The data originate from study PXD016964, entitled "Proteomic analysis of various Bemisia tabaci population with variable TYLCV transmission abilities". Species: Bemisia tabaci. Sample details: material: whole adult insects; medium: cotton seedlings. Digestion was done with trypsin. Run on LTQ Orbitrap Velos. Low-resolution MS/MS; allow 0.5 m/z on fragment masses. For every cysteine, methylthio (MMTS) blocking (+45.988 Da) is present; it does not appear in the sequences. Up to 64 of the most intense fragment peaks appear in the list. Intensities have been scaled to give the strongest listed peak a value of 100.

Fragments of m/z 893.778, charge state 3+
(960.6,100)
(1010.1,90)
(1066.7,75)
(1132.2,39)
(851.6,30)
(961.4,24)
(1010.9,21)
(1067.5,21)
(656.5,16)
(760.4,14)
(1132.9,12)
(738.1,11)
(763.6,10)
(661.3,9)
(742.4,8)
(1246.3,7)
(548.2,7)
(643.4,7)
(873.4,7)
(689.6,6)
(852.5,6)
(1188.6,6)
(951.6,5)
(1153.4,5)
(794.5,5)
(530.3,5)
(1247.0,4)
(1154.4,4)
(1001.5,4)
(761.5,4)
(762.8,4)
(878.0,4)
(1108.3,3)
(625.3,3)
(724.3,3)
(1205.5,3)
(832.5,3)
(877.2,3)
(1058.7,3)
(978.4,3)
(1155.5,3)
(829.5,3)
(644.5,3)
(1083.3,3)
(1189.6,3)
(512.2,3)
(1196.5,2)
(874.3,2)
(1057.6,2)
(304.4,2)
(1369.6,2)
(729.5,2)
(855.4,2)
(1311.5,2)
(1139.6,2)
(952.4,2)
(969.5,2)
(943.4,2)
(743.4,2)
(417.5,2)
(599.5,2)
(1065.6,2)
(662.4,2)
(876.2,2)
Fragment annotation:
* 832.5 = y8
* 969.5 = y9 +H
* 1196.5 = y11 +LN
* 1311.5 = y12 +D
* 656.5 = y12++
* 738.1 = y13++ +Y
* 794.5 = y14++ +L
* 851.6 = y15++ +N
* 960.6 = y17++ +MS
* 1010.1 = y18++ +V
* 1066.7 = y19++ +L
* 1132.2 = y20++ +M
* 1246.3 = y22++ +DL
* 548.2 = b5
* 661.3 = b6 +L
* 760.4 = b7 +V
* 978.4 = b9 +MS
* 1205.5 = b11 +NL
* 1065.6 = y10-H2O
* 873.4 = b8-H2O
* 662.4 = b6 13C
* 761.5 = b7 13C
* 874.3 = b8-H2O 13C
Call: TSDLMLVMSNLYDLNHGSLIMSPK
Match confidence: high, 99%
Modifications: none
Bond coverage: 12 of 23
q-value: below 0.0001
Neutral mass: 2678.312 Da
Stretches of unproven order: T1-S2, D3-L4, M8-S9, L14-N15, G17-K24